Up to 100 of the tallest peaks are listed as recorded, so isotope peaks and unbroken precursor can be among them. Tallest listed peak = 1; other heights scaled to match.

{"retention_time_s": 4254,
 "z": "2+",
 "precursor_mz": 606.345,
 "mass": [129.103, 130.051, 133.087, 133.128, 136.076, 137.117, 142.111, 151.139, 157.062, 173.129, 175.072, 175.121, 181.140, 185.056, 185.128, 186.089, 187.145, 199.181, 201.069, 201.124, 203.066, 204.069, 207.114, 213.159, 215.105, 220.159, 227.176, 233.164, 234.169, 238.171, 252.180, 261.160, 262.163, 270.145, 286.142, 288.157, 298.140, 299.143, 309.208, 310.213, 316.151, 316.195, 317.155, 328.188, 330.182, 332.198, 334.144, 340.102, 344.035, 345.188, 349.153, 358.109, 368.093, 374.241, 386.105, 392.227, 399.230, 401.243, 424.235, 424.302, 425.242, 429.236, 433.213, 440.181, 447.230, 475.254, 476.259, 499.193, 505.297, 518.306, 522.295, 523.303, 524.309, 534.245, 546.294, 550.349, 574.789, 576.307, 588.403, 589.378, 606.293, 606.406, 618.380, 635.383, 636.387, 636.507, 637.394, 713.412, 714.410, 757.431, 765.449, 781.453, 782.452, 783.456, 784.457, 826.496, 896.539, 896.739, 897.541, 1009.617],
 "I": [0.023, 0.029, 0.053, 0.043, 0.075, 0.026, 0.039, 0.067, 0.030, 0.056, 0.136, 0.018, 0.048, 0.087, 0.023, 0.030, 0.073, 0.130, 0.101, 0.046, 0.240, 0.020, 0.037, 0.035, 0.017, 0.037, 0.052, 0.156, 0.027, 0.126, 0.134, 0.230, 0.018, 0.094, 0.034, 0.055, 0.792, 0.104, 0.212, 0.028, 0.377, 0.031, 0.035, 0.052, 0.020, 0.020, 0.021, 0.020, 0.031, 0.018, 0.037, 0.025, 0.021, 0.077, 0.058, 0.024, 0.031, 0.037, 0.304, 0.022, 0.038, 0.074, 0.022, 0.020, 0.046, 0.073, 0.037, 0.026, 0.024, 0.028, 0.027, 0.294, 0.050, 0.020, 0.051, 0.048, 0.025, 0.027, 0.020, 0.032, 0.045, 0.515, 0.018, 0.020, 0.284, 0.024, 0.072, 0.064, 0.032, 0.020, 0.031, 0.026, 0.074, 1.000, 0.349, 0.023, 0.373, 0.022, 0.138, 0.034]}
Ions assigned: [(151.14, "y1+"), (238.17, "y2+"), (309.21, "y3+"), (424.24, "y4+"), (523.30, "y5+"), (636.39, "y6+"), (783.46, "y7+"), (392.23, "y7++"), (896.54, "y8+"), (1009.62, "y9+"), (203.07, "b2+"), (316.15, "b3+"), (429.24, "b4+"), (576.31, "b5+"), (133.13, "y1-H2O+"), (220.16, "y2-H2O+"), (505.30, "y5-H2O+"), (618.38, "y6-H2O+"), (765.45, "y7-H2O+"), (185.06, "b2-H2O+"), (298.14, "b3-H2O+"), (175.07, "a2+"), (288.16, "a3+"), (401.24, "a4+"), (173.13, "int. SL-CO"), (199.18, "int. LI-CO"), (201.12, "int. SL"), (213.16, "int. LV"), (215.11, "int. VD"), (227.18, "int. LI"), (233.16, "int. IF-CO"), (261.16, "int. IF"), (286.14, "int. VDA"), (328.19, "int. LVD"), (475.25, "int. FLVD"), (204.07, "b2+ iso1"), (234.17, "int. IF-CO iso1"), (262.16, "int. IF iso1"), (299.14, "b3-H2O+ iso1"), (310.21, "y3+ iso1"), (317.16, "b3+ iso1"), (425.24, "y4+ iso1"), (476.26, "int. FLVD iso1"), (524.31, "y5+ iso1"), (637.39, "y6+ iso1"), (784.46, "y7+ iso1"), (897.54, "y8+ iso1")]
Proposed sequence: DSLIFLVDASK(+4.03) (high, 99%)
Modified residues: a SILAC label on K11 | Elemental formula: C55H86[2H]4N12O18 | Calculated monoisotopic mass: 1210.6747 Da | Share of listed intensity explained: 72% | Backbone bonds with an ion: 9 of 10 | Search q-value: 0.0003 | From protein: X-ray repair cross-complementing protein 6 (XRCC6, P12956) | Taxon: Homo sapiens

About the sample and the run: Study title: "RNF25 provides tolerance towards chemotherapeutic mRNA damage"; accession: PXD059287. Material from Homo sapiens was analysed. The sample: strain: HAP1; material: cells; dose: 5 µM; time: 4 hours; extract: diGly (ubiquitin remnant) peptide enrichment. Cleaved with trypsin. Mass spectrometer Q Exactive Plus, fragmentation HCD.